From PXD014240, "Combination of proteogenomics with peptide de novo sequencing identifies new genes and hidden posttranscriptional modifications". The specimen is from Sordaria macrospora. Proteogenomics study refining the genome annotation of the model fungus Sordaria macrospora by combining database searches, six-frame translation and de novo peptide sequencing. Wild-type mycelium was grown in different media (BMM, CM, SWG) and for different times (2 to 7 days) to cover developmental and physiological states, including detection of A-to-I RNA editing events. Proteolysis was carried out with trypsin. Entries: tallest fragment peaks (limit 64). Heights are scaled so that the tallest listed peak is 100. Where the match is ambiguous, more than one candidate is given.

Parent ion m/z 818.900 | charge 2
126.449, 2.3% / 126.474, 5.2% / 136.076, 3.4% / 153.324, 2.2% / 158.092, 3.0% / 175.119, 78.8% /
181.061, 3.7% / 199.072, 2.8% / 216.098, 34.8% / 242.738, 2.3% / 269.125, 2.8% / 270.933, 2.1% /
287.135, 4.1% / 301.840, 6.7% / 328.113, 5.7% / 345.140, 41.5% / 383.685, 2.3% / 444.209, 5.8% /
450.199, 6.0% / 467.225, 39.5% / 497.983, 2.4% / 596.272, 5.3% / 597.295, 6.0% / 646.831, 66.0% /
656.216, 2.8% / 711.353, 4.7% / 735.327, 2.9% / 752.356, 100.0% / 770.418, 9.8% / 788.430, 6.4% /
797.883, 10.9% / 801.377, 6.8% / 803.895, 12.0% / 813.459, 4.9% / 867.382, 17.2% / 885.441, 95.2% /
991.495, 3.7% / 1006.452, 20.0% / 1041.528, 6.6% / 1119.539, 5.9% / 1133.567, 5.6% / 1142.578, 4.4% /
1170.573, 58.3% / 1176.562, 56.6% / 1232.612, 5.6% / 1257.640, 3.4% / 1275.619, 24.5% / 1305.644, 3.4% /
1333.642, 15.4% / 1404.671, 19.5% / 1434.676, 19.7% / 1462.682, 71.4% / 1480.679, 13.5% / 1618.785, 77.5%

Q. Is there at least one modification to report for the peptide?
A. No modifications to list.

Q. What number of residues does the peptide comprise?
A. Its length is 14 residues.

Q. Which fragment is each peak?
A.
m/z 175.119: y1
m/z 467.225: y3
m/z 596.272: y4
m/z 752.356: y6
m/z 867.382: y7
m/z 597.295: y10++
m/z 646.831: y11++
m/z 711.353: y12++
m/z 216.098: b2
m/z 345.140: b3
m/z 444.209: b4
m/z 770.418: b7
m/z 885.441: b8
m/z 1041.528: b10
m/z 1170.573: b11
m/z 1333.642: b12
m/z 1462.682: b13
m/z 158.092: y1-NH3
m/z 287.135: y2-NH3
m/z 450.199: y3-NH3
m/z 735.327: y6-NH3
m/z 1006.452: y8-NH3
m/z 1119.539: y9-NH3
m/z 1176.562: y10-NH3
m/z 1275.619: y11-NH3
m/z 1404.671: y12-NH3
m/z 199.072: b2-NH3
m/z 328.113: b3-NH3
m/z 1142.578: a11
m/z 1305.644: a12
m/z 1434.676: a13
m/z 136.076: immonium Y

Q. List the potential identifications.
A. SQEVGLRDGVEYER [99%]

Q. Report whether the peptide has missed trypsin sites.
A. Yes; the enzyme missed 1, after R7.